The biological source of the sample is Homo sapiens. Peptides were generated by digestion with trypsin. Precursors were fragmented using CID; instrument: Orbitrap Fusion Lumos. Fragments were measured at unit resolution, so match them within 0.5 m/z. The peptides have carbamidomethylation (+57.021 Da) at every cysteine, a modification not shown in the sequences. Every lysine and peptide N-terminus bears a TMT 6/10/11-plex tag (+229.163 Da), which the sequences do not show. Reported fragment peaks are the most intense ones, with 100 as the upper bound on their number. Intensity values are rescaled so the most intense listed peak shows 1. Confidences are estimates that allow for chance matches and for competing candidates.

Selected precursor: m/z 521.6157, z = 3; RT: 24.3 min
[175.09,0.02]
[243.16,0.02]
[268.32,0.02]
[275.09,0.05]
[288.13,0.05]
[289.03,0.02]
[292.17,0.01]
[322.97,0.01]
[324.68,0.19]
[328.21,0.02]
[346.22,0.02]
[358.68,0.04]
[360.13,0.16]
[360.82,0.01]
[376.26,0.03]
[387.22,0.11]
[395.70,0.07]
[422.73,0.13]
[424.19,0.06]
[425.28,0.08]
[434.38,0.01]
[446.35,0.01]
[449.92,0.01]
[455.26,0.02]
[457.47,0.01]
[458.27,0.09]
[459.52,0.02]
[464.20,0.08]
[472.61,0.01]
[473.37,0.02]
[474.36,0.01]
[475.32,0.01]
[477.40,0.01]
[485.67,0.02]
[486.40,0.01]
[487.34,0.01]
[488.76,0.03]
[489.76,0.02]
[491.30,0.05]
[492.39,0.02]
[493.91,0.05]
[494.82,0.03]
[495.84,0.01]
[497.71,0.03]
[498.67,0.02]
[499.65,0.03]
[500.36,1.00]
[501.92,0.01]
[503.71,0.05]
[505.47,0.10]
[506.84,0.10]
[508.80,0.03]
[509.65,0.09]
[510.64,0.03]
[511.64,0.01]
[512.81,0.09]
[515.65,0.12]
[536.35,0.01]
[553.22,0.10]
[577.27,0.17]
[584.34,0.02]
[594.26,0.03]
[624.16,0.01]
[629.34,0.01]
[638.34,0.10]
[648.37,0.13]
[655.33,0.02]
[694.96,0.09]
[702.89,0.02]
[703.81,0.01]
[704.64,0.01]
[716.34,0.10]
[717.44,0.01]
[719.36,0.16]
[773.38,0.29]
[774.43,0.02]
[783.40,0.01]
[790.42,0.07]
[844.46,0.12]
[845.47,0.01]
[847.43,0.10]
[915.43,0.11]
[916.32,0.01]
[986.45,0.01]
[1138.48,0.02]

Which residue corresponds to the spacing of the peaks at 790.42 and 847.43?
Observed difference: 57.01. Matching residue: glycine (G). Residue mass: 57.02.

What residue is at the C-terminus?
Arginine (R)

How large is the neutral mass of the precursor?
First m/z − 1.00728, then × 3: 1561.825 Da.

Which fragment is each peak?
288.13 is y2, 425.28 is y3, 553.22 is y4, 716.34 is y5, 358.68 is y5++, 773.38 is y6, 387.22 is y6++, 844.46 is y7, 422.73 is y7++, 915.43 is y8, 458.27 is y8++, 493.91 is y9++, 464.20 is b2, 577.27 is b3, 648.37 is b4, 324.68 is b4++, 719.36 is b5, 360.13 is b5++, 790.42 is b6, 395.70 is b6++, 847.43 is b7, 424.19 is b7++, 638.34 is b10++, 694.96 is b11++, 515.65 is parent-H2O+++, 717.44 is y5 M+1, 774.43 is y6 M+1, 845.47 is y7 M+1, 916.32 is y8 M+1

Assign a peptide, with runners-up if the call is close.
SM[+15.9949]IAAAGYQHIR
Match confidence: 99%

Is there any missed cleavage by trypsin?
None present.

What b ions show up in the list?
b2, b3, b4, b5, b6, b7, b10 and b11.